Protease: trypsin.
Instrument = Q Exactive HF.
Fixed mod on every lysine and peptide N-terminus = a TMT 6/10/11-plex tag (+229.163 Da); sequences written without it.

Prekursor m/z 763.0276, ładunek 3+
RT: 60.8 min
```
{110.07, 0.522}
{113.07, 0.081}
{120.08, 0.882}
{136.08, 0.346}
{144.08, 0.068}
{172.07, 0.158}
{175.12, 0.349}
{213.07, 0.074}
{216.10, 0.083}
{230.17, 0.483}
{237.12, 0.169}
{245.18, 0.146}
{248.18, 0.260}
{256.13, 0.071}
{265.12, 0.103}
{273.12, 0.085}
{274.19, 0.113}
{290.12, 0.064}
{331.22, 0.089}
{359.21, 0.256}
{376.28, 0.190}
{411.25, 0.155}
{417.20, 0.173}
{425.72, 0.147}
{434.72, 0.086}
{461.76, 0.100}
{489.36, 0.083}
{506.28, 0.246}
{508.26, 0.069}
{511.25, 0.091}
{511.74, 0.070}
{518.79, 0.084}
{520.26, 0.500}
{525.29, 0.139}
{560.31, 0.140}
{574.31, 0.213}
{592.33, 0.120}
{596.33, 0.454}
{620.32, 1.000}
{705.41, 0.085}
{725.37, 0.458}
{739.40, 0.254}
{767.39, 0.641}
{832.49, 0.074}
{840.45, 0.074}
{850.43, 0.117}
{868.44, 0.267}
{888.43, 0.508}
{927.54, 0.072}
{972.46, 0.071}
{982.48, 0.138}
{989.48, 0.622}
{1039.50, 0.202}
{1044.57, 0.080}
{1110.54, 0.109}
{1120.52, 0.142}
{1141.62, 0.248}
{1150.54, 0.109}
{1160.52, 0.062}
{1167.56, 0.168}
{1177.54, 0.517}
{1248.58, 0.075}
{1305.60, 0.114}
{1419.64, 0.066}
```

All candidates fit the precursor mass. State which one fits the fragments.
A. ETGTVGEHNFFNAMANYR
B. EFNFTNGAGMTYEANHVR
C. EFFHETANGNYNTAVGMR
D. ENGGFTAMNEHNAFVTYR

B

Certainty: 0.99
Fragment ions: 110.07 [imm(H)]; 120.08 [imm(F)]; 136.08 [imm(Y)]; 144.08 [int. NG-CO]; 172.07 [int. NG]; 175.12 [y1]; 216.10 [int. TN]; 230.17 [whole tag]; 237.12 [int. TY-CO]; 265.12 [int. TY]; 273.12 [int. TNG]; 274.19 [y2]; 290.12 [int. GMT]; 331.22 [a1]; 359.21 [b1]; 411.25 [y3]; 506.28 [b2]; 508.26 [y4-NH3]; 525.29 [y4]; 592.33 [a3]; 596.33 [y5]; 620.32 [b3]; 725.37 [y6]; 739.40 [a4]; 767.39 [b4]; 840.45 [a5]; 850.43 [b5-H2O]; 868.44 [b5]; 888.43 [y7]; 972.46 [y8-NH3]; 982.48 [b6]; 989.48 [y8]; 1039.50 [b7]; 1110.54 [b8]; 1120.52 [y9]; 1150.54 [b9-NH3]; 1160.52 [y10-NH3]; 1167.56 [b9]; 1177.54 [y10]; 1248.58 [y11]; 1305.60 [y12]; 1419.64 [y13]